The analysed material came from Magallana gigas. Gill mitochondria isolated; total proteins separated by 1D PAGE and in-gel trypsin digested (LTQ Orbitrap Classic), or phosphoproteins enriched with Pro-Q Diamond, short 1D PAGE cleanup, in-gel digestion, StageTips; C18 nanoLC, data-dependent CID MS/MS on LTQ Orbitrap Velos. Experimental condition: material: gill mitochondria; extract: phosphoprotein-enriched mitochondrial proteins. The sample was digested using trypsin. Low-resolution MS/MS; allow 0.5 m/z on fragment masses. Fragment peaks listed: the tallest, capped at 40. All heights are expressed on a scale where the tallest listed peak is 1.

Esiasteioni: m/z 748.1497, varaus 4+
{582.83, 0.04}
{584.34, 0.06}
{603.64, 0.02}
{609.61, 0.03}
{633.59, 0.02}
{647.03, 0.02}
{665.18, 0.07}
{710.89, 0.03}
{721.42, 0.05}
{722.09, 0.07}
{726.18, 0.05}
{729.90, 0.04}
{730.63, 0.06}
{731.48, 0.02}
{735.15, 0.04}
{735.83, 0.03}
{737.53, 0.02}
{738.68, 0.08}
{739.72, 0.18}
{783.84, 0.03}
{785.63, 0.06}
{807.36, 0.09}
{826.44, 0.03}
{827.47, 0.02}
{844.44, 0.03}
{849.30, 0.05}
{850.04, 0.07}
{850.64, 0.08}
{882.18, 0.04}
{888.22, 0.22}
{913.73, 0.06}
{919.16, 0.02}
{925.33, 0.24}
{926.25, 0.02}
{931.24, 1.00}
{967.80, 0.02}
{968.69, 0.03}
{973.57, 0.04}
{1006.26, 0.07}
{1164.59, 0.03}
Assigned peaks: b13^2+ at 710.89; y13^2+ at 785.63; y21^3+ at 807.36; y23^3+ at 888.22; y15^2+ at 913.73; y24-NH3^3+ or y24-H2O^3+ at 925.33; b17^2+ or y24^3+ at 931.24; y17^2+ at 1006.26; b11 at 1164.59
Assignment: AQELEAHSLGQQQQISLLQNEIDKLR 0.99
Modifications: none; Monoisotopic mass: 2988.5629 Da; Precursor error: +2.3 ppm; Explained intensity: 57%; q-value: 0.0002; Neutral mass: 2988.570 Da